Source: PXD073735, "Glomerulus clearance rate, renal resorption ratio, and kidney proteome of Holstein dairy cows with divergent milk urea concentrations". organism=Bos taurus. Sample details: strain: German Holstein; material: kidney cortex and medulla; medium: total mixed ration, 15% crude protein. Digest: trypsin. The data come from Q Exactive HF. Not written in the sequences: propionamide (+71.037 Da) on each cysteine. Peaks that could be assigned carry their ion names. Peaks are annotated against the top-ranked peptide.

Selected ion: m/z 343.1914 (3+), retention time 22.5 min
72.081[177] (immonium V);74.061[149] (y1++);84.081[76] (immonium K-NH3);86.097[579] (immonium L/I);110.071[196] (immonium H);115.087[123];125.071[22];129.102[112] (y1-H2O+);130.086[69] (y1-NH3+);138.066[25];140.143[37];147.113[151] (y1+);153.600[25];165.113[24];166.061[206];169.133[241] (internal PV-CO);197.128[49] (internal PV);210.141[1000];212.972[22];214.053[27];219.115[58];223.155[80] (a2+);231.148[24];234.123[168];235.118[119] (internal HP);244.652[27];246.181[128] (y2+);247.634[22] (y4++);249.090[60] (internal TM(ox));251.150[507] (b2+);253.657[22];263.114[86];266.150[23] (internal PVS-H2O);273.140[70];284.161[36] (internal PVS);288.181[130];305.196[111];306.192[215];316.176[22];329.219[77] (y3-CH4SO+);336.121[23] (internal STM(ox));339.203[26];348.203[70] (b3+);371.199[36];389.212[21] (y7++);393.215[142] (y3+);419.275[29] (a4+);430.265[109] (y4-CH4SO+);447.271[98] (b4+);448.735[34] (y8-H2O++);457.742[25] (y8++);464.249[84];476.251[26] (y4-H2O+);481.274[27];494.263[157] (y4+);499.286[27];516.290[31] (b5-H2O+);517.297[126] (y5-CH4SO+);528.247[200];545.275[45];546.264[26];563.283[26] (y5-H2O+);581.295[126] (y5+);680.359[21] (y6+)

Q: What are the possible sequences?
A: IHPVSTM(ox)VK, 99%